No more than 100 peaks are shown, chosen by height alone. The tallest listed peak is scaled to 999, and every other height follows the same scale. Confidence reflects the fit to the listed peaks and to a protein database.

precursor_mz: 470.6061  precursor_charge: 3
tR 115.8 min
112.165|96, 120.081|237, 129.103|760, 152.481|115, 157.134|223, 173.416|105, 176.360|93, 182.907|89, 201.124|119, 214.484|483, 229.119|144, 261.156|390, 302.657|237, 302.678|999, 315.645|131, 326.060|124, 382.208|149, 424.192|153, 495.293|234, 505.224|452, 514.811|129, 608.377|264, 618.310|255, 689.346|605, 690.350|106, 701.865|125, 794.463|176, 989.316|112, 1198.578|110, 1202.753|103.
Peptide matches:
1. NPLGLLIALDENK | possible, 50%
2. NPLGLIIALDENK | possible, 50%
I/L variants: identical fragment masses.
Measured neutral mass: 1408.796 Da
Labelled peaks under the best match: y1-H2O (129.103); y2 (261.156); b4 (382.208); b5 (495.293); y4 (505.224); b6 (608.377); y5 (618.310); y6 (689.346); y6 iso1 (690.350)

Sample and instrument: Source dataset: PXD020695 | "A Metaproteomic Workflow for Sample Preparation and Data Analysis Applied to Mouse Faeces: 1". Recorded for this sample: organism: mouse gut metagenome; material: faeces. Digestion: trypsin. Fragmentation was carried out by HCD, with Q Exactive HF as the instrument.